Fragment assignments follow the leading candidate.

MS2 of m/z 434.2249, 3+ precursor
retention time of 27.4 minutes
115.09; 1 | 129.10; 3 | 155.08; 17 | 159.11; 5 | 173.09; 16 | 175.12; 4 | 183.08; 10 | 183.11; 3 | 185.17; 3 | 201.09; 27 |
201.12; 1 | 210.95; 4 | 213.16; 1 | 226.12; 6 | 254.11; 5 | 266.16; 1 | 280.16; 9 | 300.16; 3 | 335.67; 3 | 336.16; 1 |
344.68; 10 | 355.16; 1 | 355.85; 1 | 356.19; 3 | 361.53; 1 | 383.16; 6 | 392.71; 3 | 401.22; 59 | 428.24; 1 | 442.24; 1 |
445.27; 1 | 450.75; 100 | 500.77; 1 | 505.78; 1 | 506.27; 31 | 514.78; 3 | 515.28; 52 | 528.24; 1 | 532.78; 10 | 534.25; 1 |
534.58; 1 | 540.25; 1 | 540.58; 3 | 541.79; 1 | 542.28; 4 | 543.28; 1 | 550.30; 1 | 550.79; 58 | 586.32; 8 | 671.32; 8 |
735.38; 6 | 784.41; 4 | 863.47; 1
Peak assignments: {"173.09": "a2", "175.12": "y1", "183.08": "b2-18", "185.17": "int. VL-28", "201.09": "b2", "213.16": "int. VL", "254.11": "b3-18", "280.16": "y4^2", "300.16": "int. AEV", "336.16": "y5-17^2", "344.68": "y5^2", "383.16": "b4-18", "392.71": "y6-17^2", "401.22": "y6^2", "428.24": "y3-17", "442.24": "y7-17^2", "445.27": "y3", "450.75": "y7^2", "506.27": "y8-18^2", "515.28": "y8^2", "541.79": "y9-18^2", "542.28": "y4-17", "550.79": "y9^2", "586.32": "y10^2", "671.32": "y5-17", "784.41": "y6-17"}
Best candidate: EAAEVLQ(deam)NNRR
Probability: 95%
Could also be: n/a
Modifications: deamidation on Q7 | Calculated mass: 1299.6531 Da | Mass error: -0.2 ppm | Matched intensity: 84% | Protein: NEDD8-conjugating enzyme Ubc12 (UBE2M, P61081) | Protein positions: 148-158 | Residues whose order the peaks leave open: N9-R10

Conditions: Organism: Homo sapiens. Proteins were subjected to digestion with trypsin. These are HCD spectra.